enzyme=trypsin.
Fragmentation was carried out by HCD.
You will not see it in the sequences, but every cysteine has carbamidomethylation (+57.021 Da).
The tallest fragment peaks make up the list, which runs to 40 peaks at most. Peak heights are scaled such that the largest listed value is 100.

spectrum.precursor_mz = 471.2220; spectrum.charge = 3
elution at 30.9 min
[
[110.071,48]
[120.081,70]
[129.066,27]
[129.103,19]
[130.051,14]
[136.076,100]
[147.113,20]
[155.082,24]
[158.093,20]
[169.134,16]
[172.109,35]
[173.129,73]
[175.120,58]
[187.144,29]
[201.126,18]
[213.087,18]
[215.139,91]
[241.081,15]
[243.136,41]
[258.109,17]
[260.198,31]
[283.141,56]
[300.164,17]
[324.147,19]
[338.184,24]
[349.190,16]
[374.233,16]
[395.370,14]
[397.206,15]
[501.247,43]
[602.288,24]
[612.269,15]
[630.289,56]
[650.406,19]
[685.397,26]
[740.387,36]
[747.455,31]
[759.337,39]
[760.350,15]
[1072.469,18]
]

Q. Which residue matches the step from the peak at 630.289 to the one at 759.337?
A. Subtraction gives 129.048, which matches the residue mass of glutamate (E) (129.043).

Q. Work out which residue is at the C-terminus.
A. Arginine, R.

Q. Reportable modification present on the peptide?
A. None to report.

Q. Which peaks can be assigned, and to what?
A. Y immonium at 136.076, int. PG at 155.082, y1-NH3 at 158.093, y1 at 175.120, a2 at 215.139, b2 at 243.136, int. QE at 258.109, int. PGQ at 283.141, y2 at 338.184, b4 at 397.206, y3 at 501.247, y4 at 630.289, y5 at 759.337, y8 at 1072.469

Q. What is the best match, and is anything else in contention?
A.
1. LEPGQQEEYYR | confident, 99%

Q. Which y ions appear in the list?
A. y1, y2, y3, y4, y5 and y8.

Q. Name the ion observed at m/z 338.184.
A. It is y2 at m/z 338.184: the last 2 residues (YR), charge 1+.

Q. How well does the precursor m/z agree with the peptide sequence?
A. theoretical_mz=471.2211; error=+1.8 ppm.